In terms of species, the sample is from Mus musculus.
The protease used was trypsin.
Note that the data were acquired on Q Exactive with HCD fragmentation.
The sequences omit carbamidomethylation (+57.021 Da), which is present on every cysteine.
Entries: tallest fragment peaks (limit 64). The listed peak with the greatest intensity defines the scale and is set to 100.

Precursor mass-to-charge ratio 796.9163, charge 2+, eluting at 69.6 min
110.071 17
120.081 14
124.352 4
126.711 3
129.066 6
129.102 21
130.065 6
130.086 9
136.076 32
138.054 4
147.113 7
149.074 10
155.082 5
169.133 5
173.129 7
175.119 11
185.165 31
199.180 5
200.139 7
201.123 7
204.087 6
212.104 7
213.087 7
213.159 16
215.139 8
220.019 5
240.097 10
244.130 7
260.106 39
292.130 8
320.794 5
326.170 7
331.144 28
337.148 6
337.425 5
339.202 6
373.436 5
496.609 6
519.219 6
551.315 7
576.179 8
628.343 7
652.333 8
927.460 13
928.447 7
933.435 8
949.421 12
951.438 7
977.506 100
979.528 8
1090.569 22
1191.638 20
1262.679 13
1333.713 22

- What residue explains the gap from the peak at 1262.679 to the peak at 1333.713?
  The gap is 71.034, which matches alanine (A), residue mass 71.037.

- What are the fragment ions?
  136.076 (immonium Y); 173.129 (internal IS-CO); 175.119 (y1); 201.123 (internal IS); 215.139 (internal TL); 244.130 (internal AAT); 260.106 (b2); 326.170 (internal PLD); 331.144 (b3); 977.506 (y8); 1191.638 (y10); 1262.679 (y11); 1333.713 (y12)

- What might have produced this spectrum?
  MQAATLPLDNISYR (prob. 99%)

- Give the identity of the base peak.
  m/z: 977.506 | Ion: y8 | Description: the last 8 residues (PLDNISYR), charge 1+